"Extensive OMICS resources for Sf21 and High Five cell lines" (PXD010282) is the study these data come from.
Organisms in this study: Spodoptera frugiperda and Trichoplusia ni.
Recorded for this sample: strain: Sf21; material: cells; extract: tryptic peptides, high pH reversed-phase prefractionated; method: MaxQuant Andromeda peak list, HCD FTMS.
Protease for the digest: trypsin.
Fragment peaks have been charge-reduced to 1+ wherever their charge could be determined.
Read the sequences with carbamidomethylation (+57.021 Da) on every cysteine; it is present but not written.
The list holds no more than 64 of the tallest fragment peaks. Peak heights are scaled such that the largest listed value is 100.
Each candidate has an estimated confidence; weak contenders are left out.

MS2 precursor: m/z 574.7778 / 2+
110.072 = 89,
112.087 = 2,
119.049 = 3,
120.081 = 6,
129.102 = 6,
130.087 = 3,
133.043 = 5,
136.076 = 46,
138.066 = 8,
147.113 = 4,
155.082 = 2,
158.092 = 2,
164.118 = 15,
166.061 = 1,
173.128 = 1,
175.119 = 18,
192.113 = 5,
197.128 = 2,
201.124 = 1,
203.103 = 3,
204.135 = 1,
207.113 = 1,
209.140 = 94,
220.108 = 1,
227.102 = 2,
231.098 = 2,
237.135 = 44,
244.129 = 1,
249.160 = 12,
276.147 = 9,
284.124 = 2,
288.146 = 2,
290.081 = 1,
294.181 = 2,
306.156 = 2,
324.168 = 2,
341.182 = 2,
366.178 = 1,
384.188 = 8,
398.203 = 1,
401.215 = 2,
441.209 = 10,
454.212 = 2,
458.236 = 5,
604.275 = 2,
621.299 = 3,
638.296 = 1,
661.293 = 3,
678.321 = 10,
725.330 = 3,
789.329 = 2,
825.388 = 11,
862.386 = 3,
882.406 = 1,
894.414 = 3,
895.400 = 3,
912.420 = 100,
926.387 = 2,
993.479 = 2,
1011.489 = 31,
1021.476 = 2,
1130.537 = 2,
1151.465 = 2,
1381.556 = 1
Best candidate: HVSFGYGPER - 0.99
Mods: none | Formula: C52H73N15O15 | Monoisotopic mass: 1147.5411 Da | Matched intensity: 81% | Backbone bonds with an ion: 8 of 9 | Measured neutral mass: 1147.541 Da | Order taken from the database: P8-E9
Assigned peaks: imm. H (110.072), imm. R-NH3 (112.087), imm. F (120.081), imm. Y (136.076), internal GP (155.082), y1-NH3 (158.092), y1 (175.119), a2 (209.140), internal PE (227.102), b2 (237.135), internal GPE (284.124), b3-H2O (306.156), b3 (324.168), y3-NH3 (384.188), y3 (401.215), y4-NH3 (441.209), y4 (458.236), y5-NH3 (604.275), y5 (621.299), y6-NH3 (661.293), y6 (678.321), y7 (825.388), y8-H2O (894.414), y8-NH3 (895.400), y8 (912.420), y9-H2O (993.479), y9 (1011.489)